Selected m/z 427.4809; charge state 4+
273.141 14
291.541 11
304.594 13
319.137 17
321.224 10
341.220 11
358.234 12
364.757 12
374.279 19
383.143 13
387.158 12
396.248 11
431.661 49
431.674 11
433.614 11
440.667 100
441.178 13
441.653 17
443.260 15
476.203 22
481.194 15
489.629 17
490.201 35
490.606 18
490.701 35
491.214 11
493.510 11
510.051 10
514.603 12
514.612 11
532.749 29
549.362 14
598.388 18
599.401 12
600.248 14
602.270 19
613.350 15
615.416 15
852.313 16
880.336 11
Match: HTMEHEDVIQIVKK
Reliability: highly likely
Not ruled out: none in contention
Calculated mass: 1705.8821 Da; Error: +7.2 ppm; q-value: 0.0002; Source protein: Developmentally-regulated GTP-binding protein 2 (Drg2, Q9QXB9); Position in protein: 351-364; Organism: Mus musculus; Precursor neutral mass: 1705.894 Da; Order not fixed by the main ion series: H1-D7, Q10-I11, V12-K14
Labelled peaks: y3 374.279, y5 615.416, y6++ 364.757, b7 880.336, b7++ 440.667, b8++ 490.201, y5-NH3 598.388, b4-H2O 481.194, b7-H2O++ 431.661, b10-NH3++ 602.270, internal VIQ 341.220, b8++ iso1 490.701

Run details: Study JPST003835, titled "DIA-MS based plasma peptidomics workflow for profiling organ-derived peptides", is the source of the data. organism=Mus musculus. The workflow contained no protease digestion step. Instrument = timsTOF HT.